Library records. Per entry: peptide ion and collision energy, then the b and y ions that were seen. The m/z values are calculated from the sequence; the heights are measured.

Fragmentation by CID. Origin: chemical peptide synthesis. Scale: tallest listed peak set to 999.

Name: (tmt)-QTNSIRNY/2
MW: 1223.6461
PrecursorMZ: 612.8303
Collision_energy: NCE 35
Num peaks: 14
296.124 54 y2
358.229 182 b1
452.225 73 y3
459.276 73 b2
465.272 654 b6^2+
522.293 999 b7^2+
565.309 73 y4
573.319 127 b3
652.341 54 y5
660.351 218 b4
766.384 91 y6
773.435 254 b5
867.432 272 y7
929.537 18 b6

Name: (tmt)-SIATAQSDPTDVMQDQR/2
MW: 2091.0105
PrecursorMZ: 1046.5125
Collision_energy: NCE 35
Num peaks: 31
303.178 70 y2
317.202 20 b1
418.204 20 y3
430.286 60 b2
501.323 80 b3
546.263 20 y4
602.371 100 b4
646.283 40 y11^2+
673.408 100 b5
677.304 50 y5
710.312 20 y12^2+
776.372 320 y6
801.467 120 b6
888.499 70 b7
891.399 30 y7
992.447 20 y8
1003.526 999 b8
1089.499 989 y9
1201.626 20 b10
1204.526 40 y10
1291.558 50 y11
1316.653 200 b11
1415.722 50 b12
1419.617 20 y12
1490.654 50 y13
1546.762 20 b13
1591.702 40 y14
1662.739 30 y15
1775.823 10 y16
1789.848 150 b15
1917.906 20 b16

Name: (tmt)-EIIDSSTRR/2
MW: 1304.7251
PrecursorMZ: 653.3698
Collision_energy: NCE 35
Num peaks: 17
331.220 30 y2
359.213 100 b1
432.268 50 y3
472.297 70 b2
474.267 40 y8^2+
519.300 20 y4
566.314 290 b8^2+
585.381 60 b3
606.332 739 y5
700.408 999 b4
721.359 30 y6
787.440 20 b5
834.443 20 y7
874.472 20 b6
947.527 40 y8
975.520 20 b7
1131.621 519 b8

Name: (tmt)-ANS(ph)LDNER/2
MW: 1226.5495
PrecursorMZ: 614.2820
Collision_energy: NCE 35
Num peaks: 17
175.119 50 y1
267.119 10 y4^2+
301.207 80 b1
304.162 90 y2
407.161 30 y6^2+
415.250 50 b2
418.204 460 y3
464.182 40 y7^2+
533.231 160 y4
582.249 999 b3
646.315 300 y5
695.333 50 b4
810.360 270 b5
813.314 60 y6
924.403 50 b6
927.357 20 y7
1053.445 130 b7

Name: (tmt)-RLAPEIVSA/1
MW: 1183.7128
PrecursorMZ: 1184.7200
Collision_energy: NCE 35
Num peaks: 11
386.271 140 b1
499.355 90 b2
570.393 200 b3
615.335 60 y6
667.445 40 b4
686.372 10 y7
796.488 999 b5
799.456 10 y8
909.572 140 b6
1008.640 200 b7
1095.672 280 b8

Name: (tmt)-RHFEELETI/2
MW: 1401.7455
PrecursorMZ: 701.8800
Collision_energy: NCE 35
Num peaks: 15
233.150 10 y2
386.271 60 b1
400.224 90 b4^2+
464.746 270 b5^2+
521.288 210 b6^2+
523.330 80 b2
585.809 999 b7^2+
604.319 30 y5
636.333 589 b8^2+
670.399 130 b3
799.441 60 b4
928.484 50 b5
1017.489 20 y8
1041.568 50 b6
1170.610 70 b7

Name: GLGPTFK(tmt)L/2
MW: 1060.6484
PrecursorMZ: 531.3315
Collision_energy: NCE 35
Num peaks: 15
171.113 10 b2
228.134 10 b3
325.187 10 b4
369.242 20 y4^2+
417.768 699 y5^2+
426.235 60 b5
446.279 999 y6^2+
465.784 629 b7^2+
489.360 420 y2
502.821 410 y7^2+
573.303 140 b6
636.428 190 y3
737.476 50 y4
834.529 50 y5
891.550 50 y6

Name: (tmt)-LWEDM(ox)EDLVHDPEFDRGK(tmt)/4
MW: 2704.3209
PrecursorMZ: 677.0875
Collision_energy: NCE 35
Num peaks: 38
295.203 94 y3^2+
343.254 31 b1
376.276 47 y1
426.250 140 y5^2+
433.297 47 y2
443.896 250 y9^3+
476.919 47 y10^3+
514.614 109 y11^3+
529.334 62 b2
539.298 999 y7^2+
552.956 78 y12^3+
589.398 31 y3
595.970 31 y13^3+
596.812 234 y8^2+
644.982 140 y14^3+
658.376 94 b3
665.341 500 y9^2+
704.425 16 y4
714.875 281 y10^2+
757.363 78 b10^2+
758.351 31 b16^3+
771.417 94 y11^2+
773.403 156 b4
777.358 31 b17^3+
788.365 16 y17^3+
814.877 390 b11^2+
828.931 109 y12^2+
851.494 62 y5
893.452 31 y13^2+
920.439 62 b5
927.924 62 b13^2+
1049.481 31 b6
1058.972 31 b15^2+
1077.589 31 y7
1164.508 94 b7
1165.533 47 b17^2+
1277.592 47 b8
1376.661 47 b9